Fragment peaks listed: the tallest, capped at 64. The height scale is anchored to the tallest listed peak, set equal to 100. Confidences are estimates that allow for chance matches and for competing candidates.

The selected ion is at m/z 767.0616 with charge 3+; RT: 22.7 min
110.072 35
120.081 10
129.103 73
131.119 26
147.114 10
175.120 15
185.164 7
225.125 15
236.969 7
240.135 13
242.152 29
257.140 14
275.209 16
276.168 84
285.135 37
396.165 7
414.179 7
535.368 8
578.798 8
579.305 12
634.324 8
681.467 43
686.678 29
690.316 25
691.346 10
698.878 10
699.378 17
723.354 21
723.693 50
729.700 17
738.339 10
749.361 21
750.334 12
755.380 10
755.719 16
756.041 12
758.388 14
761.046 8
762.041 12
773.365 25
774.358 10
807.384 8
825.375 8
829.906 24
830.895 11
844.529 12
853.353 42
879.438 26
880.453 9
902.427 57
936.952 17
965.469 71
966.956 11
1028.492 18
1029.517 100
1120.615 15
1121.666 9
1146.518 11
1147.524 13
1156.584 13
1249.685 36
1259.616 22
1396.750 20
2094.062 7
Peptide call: IQKGDVLAAERTDPDMVPGMR
Probability: 90%
PTMs: none | Theoretical neutral mass: 2298.1460 Da | Precursor error: +7.4 ppm | Matched intensity: 31% | Bonds covered: 8 of 20 | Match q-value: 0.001 | Protein: Phosphoenolpyruvate synthase (C3Y92_12885, A0A4P6HLI7) | Position in protein: 497-517
Peak labels: 175.120 (y1+), 225.125 (b2-NH3+), 242.152 (b2+), 686.678 (y19+++), 699.378 (b13++), 773.365 (y14++), 829.906 (y15++), 879.438 (y16++), 902.427 (y8+), 936.952 (y17++), 965.469 (y18++), 1029.517 (y19++)
Another precursor seems to contribute: HFEEFYPPVIKK/2 at m/z 767.41, with 147.114 (y1+), 275.209 (y2+), 285.135 (b2+), 414.179 (b3+), 681.467 (y6+), 844.529 (y7+), 853.353 (b6+), 1249.685 (y10+), 1259.616 (b10+)

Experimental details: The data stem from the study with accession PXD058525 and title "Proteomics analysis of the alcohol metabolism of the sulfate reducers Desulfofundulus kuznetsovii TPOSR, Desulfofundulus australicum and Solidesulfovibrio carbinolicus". The sample: material: cells; genotype: wild type; treatment: electron donor: ethanol; dose: 20 mM; medium: sulfate basal medium with cobalt and vitamin B12; time: mid-exponential phase. The enzyme used for digestion was trypsin. Fragmentation by HCD; spectra measured on Orbitrap Exploris 480.